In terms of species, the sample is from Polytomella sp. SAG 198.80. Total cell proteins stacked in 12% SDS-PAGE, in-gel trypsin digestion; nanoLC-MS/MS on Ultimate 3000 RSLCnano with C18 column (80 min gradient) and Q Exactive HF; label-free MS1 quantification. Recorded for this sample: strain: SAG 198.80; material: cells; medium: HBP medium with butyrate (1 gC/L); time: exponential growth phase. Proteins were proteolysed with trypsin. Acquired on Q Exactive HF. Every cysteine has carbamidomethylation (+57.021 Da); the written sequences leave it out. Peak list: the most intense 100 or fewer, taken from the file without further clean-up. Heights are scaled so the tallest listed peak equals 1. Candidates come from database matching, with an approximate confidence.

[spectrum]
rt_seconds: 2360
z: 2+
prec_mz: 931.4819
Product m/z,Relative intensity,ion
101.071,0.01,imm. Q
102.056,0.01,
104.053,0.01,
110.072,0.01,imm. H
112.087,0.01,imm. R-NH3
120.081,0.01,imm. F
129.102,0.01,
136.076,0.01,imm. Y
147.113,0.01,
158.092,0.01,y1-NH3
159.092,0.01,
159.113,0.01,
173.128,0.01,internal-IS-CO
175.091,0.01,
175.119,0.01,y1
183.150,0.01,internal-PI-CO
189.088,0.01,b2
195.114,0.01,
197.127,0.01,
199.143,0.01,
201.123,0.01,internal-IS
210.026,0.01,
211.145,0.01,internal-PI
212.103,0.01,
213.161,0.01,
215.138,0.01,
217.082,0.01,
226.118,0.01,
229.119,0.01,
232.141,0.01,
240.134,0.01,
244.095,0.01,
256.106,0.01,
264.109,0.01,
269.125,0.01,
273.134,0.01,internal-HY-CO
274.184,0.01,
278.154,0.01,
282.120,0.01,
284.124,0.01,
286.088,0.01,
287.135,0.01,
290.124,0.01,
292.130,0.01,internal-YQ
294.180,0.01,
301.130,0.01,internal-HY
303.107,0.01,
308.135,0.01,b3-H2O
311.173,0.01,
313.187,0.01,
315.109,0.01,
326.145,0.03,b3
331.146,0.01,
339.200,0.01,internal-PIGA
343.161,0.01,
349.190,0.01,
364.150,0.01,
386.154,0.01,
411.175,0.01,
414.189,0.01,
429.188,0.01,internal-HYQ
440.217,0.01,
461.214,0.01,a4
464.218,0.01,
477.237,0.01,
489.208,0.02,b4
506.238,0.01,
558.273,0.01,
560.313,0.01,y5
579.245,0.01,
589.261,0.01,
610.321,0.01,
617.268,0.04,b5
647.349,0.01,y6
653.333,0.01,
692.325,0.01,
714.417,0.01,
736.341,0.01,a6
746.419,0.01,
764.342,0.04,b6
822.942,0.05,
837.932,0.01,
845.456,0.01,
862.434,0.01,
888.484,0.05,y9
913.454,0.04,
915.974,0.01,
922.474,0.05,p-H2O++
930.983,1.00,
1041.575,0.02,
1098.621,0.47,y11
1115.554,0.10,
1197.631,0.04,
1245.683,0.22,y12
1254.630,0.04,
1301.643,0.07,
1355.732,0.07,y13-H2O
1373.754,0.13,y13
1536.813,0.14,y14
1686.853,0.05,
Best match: STHYQFPIGAISSIANR, probability 90%
Molecular formula: C83H128N24O25
Calculated monoisotopic mass: 1860.9482 Da
Error: +0.5 ppm
Intensity explained: 45%
Bond coverage: 9 of 16
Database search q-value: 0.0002
From protein: Uncharacterized protein (PPAR00522_LOCUS21716, A0A7S0YT11)
Observed mass: 1860.949 Da
Order taken from the database: S1-T2, P7-I8, G9-I11, S13-N16